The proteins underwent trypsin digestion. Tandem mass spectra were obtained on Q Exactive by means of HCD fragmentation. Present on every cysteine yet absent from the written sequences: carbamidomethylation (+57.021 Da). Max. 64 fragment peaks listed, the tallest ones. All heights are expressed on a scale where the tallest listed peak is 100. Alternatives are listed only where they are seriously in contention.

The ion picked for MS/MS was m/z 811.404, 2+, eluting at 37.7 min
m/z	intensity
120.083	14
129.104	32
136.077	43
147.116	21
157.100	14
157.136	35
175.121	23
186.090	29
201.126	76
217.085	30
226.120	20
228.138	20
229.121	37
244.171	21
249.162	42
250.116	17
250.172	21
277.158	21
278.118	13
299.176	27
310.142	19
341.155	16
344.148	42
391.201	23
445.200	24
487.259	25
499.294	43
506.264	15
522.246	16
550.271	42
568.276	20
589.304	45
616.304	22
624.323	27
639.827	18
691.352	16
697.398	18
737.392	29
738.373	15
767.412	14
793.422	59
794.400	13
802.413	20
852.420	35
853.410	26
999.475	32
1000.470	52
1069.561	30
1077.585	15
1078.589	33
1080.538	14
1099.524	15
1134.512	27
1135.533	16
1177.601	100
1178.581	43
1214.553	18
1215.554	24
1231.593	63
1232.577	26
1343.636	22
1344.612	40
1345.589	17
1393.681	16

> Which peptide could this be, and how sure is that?
DIDTPDIDIHGPEGK
Reliability: high

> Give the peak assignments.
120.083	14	none
129.104	32	y1-18
136.077	43	none
147.116	21	y1
157.100	14	none
157.136	35	none
175.121	23	none
186.090	29	none
201.126	76	a2
217.085	30	none
226.120	20	none
228.138	20	none
229.121	37	b2
244.171	21	none
249.162	42	none
250.116	17	none
250.172	21	none
277.158	21	none
278.118	13	none
299.176	27	none
310.142	19	none
341.155	16	none
344.148	42	b3
391.201	23	none
445.200	24	b4
487.259	25	y5
499.294	43	none
506.264	15	none
522.246	16	none
550.271	42	none
568.276	20	b10^2+
589.304	45	y11^2+
616.304	22	none
624.323	27	y6
639.827	18	y12^2+
691.352	16	PDIDIH internal
697.398	18	none
737.392	29	y7
738.373	15	none
767.412	14	none
793.422	59	none
794.400	13	none
802.413	20	none
852.420	35	y8
853.410	26	none
999.475	32	none
1000.470	52	none
1069.561	30	none
1077.585	15	none
1078.589	33	none
1080.538	14	y10
1099.524	15	none
1134.512	27	none
1135.533	16	b10
1177.601	100	y11
1178.581	43	none
1214.553	18	none
1215.554	24	none
1231.593	63	none
1232.577	26	none
1343.636	22	none
1344.612	40	none
1345.589	17	none
1393.681	16	y13